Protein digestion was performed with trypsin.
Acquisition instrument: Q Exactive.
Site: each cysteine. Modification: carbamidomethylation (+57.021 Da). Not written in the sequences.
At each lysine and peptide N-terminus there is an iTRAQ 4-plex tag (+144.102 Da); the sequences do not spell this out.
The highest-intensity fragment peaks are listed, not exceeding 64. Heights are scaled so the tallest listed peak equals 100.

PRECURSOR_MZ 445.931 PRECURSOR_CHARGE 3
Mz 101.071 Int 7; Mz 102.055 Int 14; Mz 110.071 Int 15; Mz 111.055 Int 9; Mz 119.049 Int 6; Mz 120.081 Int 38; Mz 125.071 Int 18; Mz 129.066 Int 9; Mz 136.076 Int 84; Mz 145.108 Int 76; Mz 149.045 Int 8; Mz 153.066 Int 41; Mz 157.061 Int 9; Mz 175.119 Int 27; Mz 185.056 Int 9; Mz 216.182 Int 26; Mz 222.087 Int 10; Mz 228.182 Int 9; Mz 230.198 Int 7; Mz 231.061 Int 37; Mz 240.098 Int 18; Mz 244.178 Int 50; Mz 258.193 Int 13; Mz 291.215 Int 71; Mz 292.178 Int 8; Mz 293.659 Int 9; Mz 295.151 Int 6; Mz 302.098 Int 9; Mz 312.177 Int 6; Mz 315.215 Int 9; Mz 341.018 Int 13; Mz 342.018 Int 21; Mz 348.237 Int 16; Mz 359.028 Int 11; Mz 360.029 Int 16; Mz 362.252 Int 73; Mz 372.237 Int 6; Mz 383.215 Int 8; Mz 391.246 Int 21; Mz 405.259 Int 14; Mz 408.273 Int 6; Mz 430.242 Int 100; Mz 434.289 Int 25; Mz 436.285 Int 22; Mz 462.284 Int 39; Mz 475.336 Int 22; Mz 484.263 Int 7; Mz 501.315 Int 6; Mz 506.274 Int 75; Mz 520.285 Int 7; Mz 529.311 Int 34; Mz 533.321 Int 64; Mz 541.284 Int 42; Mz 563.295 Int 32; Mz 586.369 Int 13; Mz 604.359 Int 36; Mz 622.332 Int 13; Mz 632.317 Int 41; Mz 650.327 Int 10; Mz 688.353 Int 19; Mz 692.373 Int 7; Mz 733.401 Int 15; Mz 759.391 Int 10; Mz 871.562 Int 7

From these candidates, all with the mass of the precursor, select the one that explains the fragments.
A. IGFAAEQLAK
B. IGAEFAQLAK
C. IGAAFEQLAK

(A)
b and y ions matched: 9 for A, 6 for B and 7 for C.

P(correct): 90%
Assigned peaks: 101.071 -> Q immonium; 102.055 -> E immonium; 120.081 -> F immonium; 145.108 -> tag ion; 230.198 -> a1; 258.193 -> b1; 291.215 -> y1; 292.178 -> y7 3+; 315.215 -> b2; 362.252 -> y2; 434.289 -> a3; 462.284 -> b3; 475.336 -> y3; 533.321 -> b4; 586.369 -> y4-NH3; 604.359 -> b5; 733.401 -> b6